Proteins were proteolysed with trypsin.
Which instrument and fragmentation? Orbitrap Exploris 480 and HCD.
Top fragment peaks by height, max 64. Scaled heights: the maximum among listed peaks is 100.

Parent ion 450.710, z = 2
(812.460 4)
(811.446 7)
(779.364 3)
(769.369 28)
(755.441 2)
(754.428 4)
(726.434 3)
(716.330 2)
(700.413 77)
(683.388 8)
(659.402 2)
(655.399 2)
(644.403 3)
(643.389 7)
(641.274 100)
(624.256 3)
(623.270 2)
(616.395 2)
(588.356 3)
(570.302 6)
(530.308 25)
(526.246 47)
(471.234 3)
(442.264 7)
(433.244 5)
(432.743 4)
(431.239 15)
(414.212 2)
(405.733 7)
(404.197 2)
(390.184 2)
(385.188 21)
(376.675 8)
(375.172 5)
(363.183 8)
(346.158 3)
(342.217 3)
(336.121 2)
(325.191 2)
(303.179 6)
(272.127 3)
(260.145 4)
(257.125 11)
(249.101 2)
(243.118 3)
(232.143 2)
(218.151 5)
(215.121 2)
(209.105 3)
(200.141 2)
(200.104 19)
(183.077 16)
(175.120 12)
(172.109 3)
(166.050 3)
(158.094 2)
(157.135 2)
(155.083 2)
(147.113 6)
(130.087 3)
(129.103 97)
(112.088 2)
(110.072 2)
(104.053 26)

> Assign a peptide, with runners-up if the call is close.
{"MKDYGMR": "99%"}

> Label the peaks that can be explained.
175.120 -> y1 +R, 363.183 -> y3 +GM, 526.246 -> y4 +Y, 641.274 -> y5 +D, 769.369 -> y6 +K, 385.188 -> y6 2+, 260.145 -> b2 +MK, 375.172 -> b3 +D, 158.094 -> y1-NH3, 346.158 -> y3-NH3, 623.270 -> y5-H2O, 376.675 -> y6-NH3 2+, 243.118 -> b2-NH3, 336.121 -> internal-DYG, 104.053 -> Imm-M, 112.088 -> Imm-R-NH3
Likely co-fragmented peptide: AQGLVQAGR (2+, m/z 450.26): 200.104 -> b2, 232.143 -> y2, 257.125 -> b3, 303.179 -> y3, 431.239 -> y4, 530.308 -> y5, 643.389 -> y6, 700.413 -> y7